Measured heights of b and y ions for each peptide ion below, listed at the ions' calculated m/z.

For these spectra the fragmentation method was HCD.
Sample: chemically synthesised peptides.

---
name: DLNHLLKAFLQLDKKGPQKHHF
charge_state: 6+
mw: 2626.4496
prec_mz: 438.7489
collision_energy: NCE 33
mz: [166.086, 229.118, 303.145, 369.545, 397.209, 407.888, 425.720, 440.204, 445.582, 453.264, 480.220, 488.269, 489.767, 525.963, 526.798, 553.815, 568.299, 574.986, 593.304, 598.665, 611.328, 641.363, 667.870, 706.388, 731.899, 788.441, 793.410, 850.432]
h: [1000, 135, 687, 197, 86, 80, 177, 204, 173, 45, 71, 145, 262, 107, 73, 244, 165, 101, 139, 172, 361, 108, 268, 150, 128, 153, 83, 141]
annotation: ["y1", "b2", "y2", "y9³⁺", "y6²⁺", "y10³⁺", "y7²⁺", "y3", "y11³⁺", "b8²⁺", "b4", "y12³⁺", "y8²⁺", "y13³⁺", "b9²⁺", "y9²⁺", "y4", "y14³⁺", "b5", "y15³⁺", "y10²⁺", "y16³⁺", "y11²⁺", "b6", "y12²⁺", "y13²⁺", "y6", "y7"]

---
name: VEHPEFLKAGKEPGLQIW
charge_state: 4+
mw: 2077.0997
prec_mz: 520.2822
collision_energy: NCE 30
mz: [205.097, 229.118, 296.640, 318.181, 366.177, 370.174, 426.716, 455.910, 463.230, 488.261, 490.764, 496.285, 507.268, 526.282, 539.300, 544.963, 554.793, 571.651, 587.649, 592.273, 616.345, 618.840, 625.344, 683.362, 739.341, 760.399, 808.446, 816.941, 852.425, 880.970, 980.520, 1051.557, 1365.716]
h: [1000, 89, 6, 114, 571, 12, 9, 14, 5, 13, 15, 9, 20, 30, 14, 104, 14, 8, 369, 44, 103, 22, 115, 65, 123, 25, 10, 144, 121, 385, 15, 6, 5]
annotation: ["y1", "b2", "b5²⁺", "y2", "b3", "b6²⁺", "b7²⁺", "b12³⁺", "b4", "b13³⁺", "b8²⁺", "y13³⁺", "b14³⁺", "b9²⁺", "y14³⁺", "b15³⁺", "b10²⁺", "y15³⁺", "b16³⁺", "b5", "y5", "b11²⁺", "b17³⁺", "b12²⁺", "b6", "b14²⁺", "y14²⁺", "b15²⁺", "b7", "b16²⁺", "b8", "b9", "b12"]

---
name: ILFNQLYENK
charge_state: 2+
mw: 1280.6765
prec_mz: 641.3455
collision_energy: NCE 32
mz: [147.113, 227.175, 261.156, 374.244, 397.706, 454.727, 488.287, 528.261, 553.262, 584.803, 616.345, 666.346, 729.429, 794.404, 908.447, 1055.516, 1168.600]
h: [101, 1000, 560, 59, 7, 18, 39, 32, 710, 15, 81, 418, 11, 179, 458, 872, 183]
annotation: ["y1", "b2", "y2", "b3", "y6²⁺", "y7²⁺", "b4", "y8²⁺", "y4", "y9²⁺", "b5", "y5", "b6", "y6", "y7", "y8", "y9"]

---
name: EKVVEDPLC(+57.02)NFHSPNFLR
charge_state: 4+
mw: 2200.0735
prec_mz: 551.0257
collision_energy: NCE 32
mz: [175.119, 258.145, 288.203, 323.687, 357.213, 367.203, 399.206, 435.271, 435.733, 456.282, 501.250, 509.267, 539.593, 549.314, 566.288, 585.324, 700.351, 702.846, 733.399, 751.372, 797.404, 808.886, 870.458, 910.488, 1017.526]
h: [367, 212, 146, 42, 173, 45, 38, 141, 258, 154, 453, 123, 46, 50, 316, 203, 825, 636, 1000, 628, 136, 55, 574, 66, 158]
annotation: ["y1", "b2", "y2", "y5²⁺", "b3", "y6²⁺", "b7²⁺", "y3", "y7²⁺", "b4", "y12³⁺", "y8²⁺", "y13³⁺", "y4", "y9²⁺", "b5", "b6", "y11²⁺", "y6", "y12²⁺", "b7", "y13²⁺", "y7", "b8", "y8"]

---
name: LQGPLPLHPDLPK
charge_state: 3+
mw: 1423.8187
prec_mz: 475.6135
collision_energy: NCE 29
mz: [147.113, 242.150, 244.166, 285.168, 299.171, 353.698, 357.250, 396.224, 410.240, 458.766, 472.277, 515.308, 534.795, 563.835, 569.329, 591.338, 592.345, 606.361, 656.375, 706.388, 819.472, 916.525, 1029.609, 1068.584]
h: [105, 469, 366, 18, 78, 116, 170, 14, 25, 1000, 37, 82, 10, 70, 543, 16, 774, 11, 38, 191, 75, 845, 74, 12]
annotation: ["y1", "b2", "y2", "y5²⁺", "b3", "y6²⁺", "y3", "b4", "y7²⁺", "y8²⁺", "y4", "y9²⁺", "b10²⁺", "y10²⁺", "y5", "b11²⁺", "y11²⁺", "b6", "y12²⁺", "y6", "y7", "y8", "y9", "b10"]

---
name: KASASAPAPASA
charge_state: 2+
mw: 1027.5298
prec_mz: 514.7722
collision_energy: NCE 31
mz: [177.087, 307.169, 345.177, 391.214, 516.278, 684.367, 852.457]
h: [387, 77, 375, 201, 209, 1000, 155]
annotation: ["y2", "b7²⁺", "y4", "b9²⁺", "b6", "b8", "b10"]

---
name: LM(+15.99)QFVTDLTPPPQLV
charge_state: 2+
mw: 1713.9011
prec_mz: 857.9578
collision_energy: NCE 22
mz: [231.170, 261.127, 389.185, 456.282, 536.254, 553.334, 635.322, 650.387, 736.370, 751.435, 851.397, 864.519, 964.481, 979.546, 1065.529, 1080.594, 1162.581, 1179.662, 1259.634, 1484.745]
h: [24, 8, 11, 25, 25, 62, 54, 1000, 40, 81, 25, 8, 60, 15, 353, 28, 19, 5, 7, 10]
annotation: ["y2", "b2", "b3", "y4", "b4", "y5", "b5", "y6", "b6", "y7", "b7", "y8", "b8", "y9", "b9", "y10", "b10", "y11", "b11", "b13"]

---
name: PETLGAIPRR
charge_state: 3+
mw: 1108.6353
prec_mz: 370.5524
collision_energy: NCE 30
mz: [175.119, 214.640, 227.103, 271.182, 306.701, 328.150, 331.220, 335.211, 391.753, 428.273, 442.277, 468.269, 506.799, 541.357, 569.293, 612.394, 669.415, 782.500]
h: [348, 75, 173, 36, 25, 50, 7, 219, 318, 277, 915, 4, 1000, 41, 18, 38, 251, 48]
annotation: ["y1", "y3²⁺", "b2", "y4²⁺", "y5²⁺", "b3", "y2", "y6²⁺", "y7²⁺", "y3", "y8²⁺", "b9²⁺", "y9²⁺", "y4", "b6", "y5", "y6", "y7"]